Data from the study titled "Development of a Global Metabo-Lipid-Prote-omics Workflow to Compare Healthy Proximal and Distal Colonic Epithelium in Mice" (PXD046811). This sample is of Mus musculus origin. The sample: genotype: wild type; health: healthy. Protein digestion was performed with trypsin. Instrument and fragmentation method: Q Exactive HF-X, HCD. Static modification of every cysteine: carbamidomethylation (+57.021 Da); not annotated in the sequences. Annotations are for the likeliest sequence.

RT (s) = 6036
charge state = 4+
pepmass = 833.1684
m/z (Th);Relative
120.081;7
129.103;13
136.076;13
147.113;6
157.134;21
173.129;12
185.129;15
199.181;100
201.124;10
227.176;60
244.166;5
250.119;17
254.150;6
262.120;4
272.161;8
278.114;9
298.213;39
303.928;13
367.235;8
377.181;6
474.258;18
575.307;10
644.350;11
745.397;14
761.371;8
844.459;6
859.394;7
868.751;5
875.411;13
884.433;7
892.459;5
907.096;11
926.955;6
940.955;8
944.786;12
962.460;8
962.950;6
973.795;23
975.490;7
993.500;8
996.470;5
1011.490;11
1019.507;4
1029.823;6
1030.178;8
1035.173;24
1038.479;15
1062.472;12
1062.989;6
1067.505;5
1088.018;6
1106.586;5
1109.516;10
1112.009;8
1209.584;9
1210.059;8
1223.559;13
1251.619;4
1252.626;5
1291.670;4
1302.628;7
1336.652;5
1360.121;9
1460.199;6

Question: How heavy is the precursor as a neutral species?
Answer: Evaluating 4 × (m/z − 1.00728) gives 3328.644 Da.

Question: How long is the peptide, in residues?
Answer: It has 30 residues.

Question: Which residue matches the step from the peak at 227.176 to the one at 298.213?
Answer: The gap amounts to 71.037; the matching residue is alanine (A) at residue mass 71.037.

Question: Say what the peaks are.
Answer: 129.103 -> y1-18 | 136.076 -> imm(Y) | 147.113 -> y1 | 157.134 -> int(IA-28) | 173.129 -> int(LS-28) | 185.129 -> int(IA) | 199.181 -> a2 | 201.124 -> int(LS) | 227.176 -> b2 | 250.119 -> int(YN-28) | 254.150 -> int(ALS-18) | 272.161 -> int(ALS) | 278.114 -> int(YN) | 298.213 -> b3 | 474.258 -> y4 | 575.307 -> y5 | 761.371 -> y7 | 868.751 -> y23^3 | 875.411 -> y8 | 907.096 -> y24^3 | 926.955 -> y16^2 | 944.786 -> y25^3 | 962.460 -> y17^2 | 973.795 -> y26^3 | 1011.490 -> y27^3 | 1035.173 -> y28^3 | 1038.479 -> y9 | 1109.516 -> y10 | 1209.584 -> y21^2 | 1223.559 -> y11 | 1302.628 -> y23^2 | 1336.652 -> y12 | 1360.121 -> y24^2 | 1460.199 -> y26^2

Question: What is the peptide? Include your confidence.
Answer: LIALSIDSVEDHLAWSKDINAYNGETPTEK [very high]